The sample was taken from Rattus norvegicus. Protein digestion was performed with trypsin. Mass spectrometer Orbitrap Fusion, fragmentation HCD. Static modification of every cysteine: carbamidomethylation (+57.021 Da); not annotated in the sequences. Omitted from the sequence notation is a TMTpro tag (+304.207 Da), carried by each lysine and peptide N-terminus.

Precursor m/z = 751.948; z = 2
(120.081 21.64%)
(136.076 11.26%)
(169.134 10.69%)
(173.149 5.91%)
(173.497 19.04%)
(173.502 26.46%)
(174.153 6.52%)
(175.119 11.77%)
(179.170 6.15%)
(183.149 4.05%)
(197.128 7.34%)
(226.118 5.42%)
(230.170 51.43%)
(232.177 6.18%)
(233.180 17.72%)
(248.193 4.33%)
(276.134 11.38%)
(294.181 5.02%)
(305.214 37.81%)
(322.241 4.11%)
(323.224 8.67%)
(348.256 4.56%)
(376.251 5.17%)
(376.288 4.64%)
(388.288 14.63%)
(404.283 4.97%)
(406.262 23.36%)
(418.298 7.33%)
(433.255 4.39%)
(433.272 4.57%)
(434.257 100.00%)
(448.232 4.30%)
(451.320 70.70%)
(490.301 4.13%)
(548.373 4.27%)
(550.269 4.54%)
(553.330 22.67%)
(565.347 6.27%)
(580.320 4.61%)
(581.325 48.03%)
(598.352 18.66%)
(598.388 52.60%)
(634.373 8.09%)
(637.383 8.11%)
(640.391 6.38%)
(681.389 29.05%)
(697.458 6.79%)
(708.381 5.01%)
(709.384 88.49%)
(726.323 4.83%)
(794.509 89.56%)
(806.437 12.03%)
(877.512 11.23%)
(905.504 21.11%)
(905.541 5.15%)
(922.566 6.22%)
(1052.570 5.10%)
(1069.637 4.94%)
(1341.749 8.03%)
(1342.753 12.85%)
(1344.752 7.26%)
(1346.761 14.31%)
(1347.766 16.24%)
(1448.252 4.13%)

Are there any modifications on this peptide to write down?
Nope.

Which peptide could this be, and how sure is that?
EFQPVFK
Confidence: almost certain
Not ruled out: none found

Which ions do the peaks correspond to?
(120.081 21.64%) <immonium F>
(136.076 11.26%) <unassigned>
(169.134 10.69%) <PV-CO internal>
(173.149 5.91%) <unassigned>
(173.497 19.04%) <unassigned>
(173.502 26.46%) <unassigned>
(174.153 6.52%) <unassigned>
(175.119 11.77%) <unassigned>
(179.170 6.15%) <unassigned>
(183.149 4.05%) <unassigned>
(197.128 7.34%) <PV internal>
(226.118 5.42%) <QP internal>
(230.170 51.43%) <unassigned>
(232.177 6.18%) <unassigned>
(233.180 17.72%) <unassigned>
(248.193 4.33%) <unassigned>
(276.134 11.38%) <FQ internal>
(294.181 5.02%) <unassigned>
(305.214 37.81%) <tag ion>
(322.241 4.11%) <unassigned>
(323.224 8.67%) <unassigned>
(348.256 4.56%) <unassigned>
(376.251 5.17%) <unassigned>
(376.288 4.64%) <unassigned>
(388.288 14.63%) <unassigned>
(404.283 4.97%) <unassigned>
(406.262 23.36%) <a1>
(418.298 7.33%) <unassigned>
(433.255 4.39%) <unassigned>
(433.272 4.57%) <unassigned>
(434.257 100.00%) <b1>
(448.232 4.30%) <unassigned>
(451.320 70.70%) <y1>
(490.301 4.13%) <unassigned>
(548.373 4.27%) <unassigned>
(550.269 4.54%) <unassigned>
(553.330 22.67%) <a2>
(565.347 6.27%) <unassigned>
(580.320 4.61%) <unassigned>
(581.325 48.03%) <b2>
(598.352 18.66%) <unassigned>
(598.388 52.60%) <y2>
(634.373 8.09%) <unassigned>
(637.383 8.11%) <unassigned>
(640.391 6.38%) <unassigned>
(681.389 29.05%) <a3>
(697.458 6.79%) <y3>
(708.381 5.01%) <unassigned>
(709.384 88.49%) <b3>
(726.323 4.83%) <unassigned>
(794.509 89.56%) <y4>
(806.437 12.03%) <b4>
(877.512 11.23%) <a5>
(905.504 21.11%) <b5>
(905.541 5.15%) <y5-NH3>
(922.566 6.22%) <y5>
(1052.570 5.10%) <b6>
(1069.637 4.94%) <y6>
(1341.749 8.03%) <unassigned>
(1342.753 12.85%) <unassigned>
(1344.752 7.26%) <unassigned>
(1346.761 14.31%) <unassigned>
(1347.766 16.24%) <unassigned>
(1448.252 4.13%) <unassigned>

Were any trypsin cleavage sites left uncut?
Count: 0.

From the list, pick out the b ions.
b1, b2, b3, b4, b5 and b6.

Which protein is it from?
HEAT repeat-containing protein 3 (Heatr3, D3ZV81), residues 634 to 640; number of other genes with the same peptide: 1.